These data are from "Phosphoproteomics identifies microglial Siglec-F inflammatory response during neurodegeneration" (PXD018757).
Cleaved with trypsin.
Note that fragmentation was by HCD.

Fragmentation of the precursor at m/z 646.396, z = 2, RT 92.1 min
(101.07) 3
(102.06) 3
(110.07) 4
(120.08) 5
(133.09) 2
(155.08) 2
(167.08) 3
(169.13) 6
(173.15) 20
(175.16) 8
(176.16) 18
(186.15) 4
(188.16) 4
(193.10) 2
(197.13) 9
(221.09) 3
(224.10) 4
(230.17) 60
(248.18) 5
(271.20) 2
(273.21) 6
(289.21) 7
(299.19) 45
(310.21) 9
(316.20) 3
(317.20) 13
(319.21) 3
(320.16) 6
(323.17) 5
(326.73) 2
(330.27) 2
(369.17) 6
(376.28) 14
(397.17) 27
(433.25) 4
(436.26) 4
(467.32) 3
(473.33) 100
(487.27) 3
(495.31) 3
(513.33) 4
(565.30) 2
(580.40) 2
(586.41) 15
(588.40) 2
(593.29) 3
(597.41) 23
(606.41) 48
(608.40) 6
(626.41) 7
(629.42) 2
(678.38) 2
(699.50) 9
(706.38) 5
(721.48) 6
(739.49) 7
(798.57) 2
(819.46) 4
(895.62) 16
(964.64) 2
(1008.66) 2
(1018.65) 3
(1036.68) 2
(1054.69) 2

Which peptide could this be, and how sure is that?
(tmt)-S(ph)PVLLPK(tmt)
Match confidence: 0.99
Runners-up: none

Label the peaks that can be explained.
y1 376.28, y2 473.33, y3 586.41, y4 699.50, y5 798.57, y6 895.62, b1 397.17, b3 593.29, b4 706.38, b5 819.46, b3-H3PO4 495.31, b4-H3PO4 608.40, b5-H3PO4 721.48, a1 369.17, a3 565.30, a4 678.38, precursor-H3PO4^2 597.41, internal PVL 310.21, tag ion 230.17

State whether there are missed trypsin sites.
The peptide contains none.